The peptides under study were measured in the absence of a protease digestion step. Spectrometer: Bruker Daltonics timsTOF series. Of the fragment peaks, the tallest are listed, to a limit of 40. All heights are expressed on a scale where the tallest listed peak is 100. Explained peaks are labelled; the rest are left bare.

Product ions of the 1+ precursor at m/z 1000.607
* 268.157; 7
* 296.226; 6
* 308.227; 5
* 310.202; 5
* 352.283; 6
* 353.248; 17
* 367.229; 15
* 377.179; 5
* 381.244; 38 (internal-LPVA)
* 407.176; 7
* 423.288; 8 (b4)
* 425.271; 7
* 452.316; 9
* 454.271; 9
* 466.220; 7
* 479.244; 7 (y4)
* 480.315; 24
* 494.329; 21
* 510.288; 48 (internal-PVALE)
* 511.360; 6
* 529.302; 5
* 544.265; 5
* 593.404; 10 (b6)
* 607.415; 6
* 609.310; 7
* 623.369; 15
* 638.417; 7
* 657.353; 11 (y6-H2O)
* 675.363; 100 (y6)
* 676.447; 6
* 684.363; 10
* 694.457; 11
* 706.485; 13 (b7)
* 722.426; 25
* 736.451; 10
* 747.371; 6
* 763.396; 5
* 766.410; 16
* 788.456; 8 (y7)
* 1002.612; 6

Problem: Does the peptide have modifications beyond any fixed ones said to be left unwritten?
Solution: Nope.

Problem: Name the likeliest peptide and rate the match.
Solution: VLLPVALEF
Confidence: very strong

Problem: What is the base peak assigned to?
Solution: At m/z 675.363 the ion is y6, which denotes the last 6 residues (PVALEF), charge 1+.